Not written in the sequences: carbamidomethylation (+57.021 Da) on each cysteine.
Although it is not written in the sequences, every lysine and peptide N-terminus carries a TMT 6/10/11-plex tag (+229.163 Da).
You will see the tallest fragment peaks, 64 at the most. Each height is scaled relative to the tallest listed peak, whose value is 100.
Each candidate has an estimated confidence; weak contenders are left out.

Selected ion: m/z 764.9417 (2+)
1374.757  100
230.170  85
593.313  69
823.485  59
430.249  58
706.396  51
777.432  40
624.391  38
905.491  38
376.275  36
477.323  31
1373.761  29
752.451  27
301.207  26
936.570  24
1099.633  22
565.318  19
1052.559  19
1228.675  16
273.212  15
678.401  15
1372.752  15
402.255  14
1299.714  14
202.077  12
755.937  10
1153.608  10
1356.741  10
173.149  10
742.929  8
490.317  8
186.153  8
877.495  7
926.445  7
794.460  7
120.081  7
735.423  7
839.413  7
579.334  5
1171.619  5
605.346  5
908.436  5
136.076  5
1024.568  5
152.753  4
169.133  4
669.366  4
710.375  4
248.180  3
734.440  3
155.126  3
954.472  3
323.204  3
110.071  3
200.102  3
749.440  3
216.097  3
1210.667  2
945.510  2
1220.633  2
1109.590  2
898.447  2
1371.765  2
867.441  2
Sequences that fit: {"AEYIAQFTK": 0.99}
Mods: only the fixed ones
Theoretical neutral mass: 1527.8703 Da
Share of listed intensity explained: 72%
Cleavages seen: 8 of 8
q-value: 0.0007
From protein: Fumarate hydratase class II (fumC, A0A411DP64)
Location: 247-255
Specificity: one end was not made by the enzyme
Identified fragments:
120.081 → F immonium
136.076 → Y immonium
200.102 → int. AQ
230.170 → tag ion
273.212 → a(1)
301.207 → b(1)
376.275 → y(1)
402.255 → a(2)
430.249 → b(2)
477.323 → y(2)
565.318 → a(3)
593.313 → b(3)
624.391 → y(3)
678.401 → a(4)
706.396 → b(4)
734.440 → y(4)-H2O
735.423 → y(4)-NH3
749.440 → a(5)
752.451 → y(4)
755.937 → parent-H2O^2
777.432 → b(5)
823.485 → y(5)
877.495 → a(6)
905.491 → b(6)
936.570 → y(6)
1024.568 → a(7)
1052.559 → b(7)
1099.633 → y(7)
1153.608 → b(8)
1210.667 → y(8)-H2O
1228.675 → y(8)

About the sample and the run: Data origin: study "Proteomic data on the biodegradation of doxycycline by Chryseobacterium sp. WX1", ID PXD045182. Derived from Chryseobacterium sp. P567. Proteolytic enzyme: trypsin. Instrument: Orbitrap Exploris 480 (fragmentation by HCD).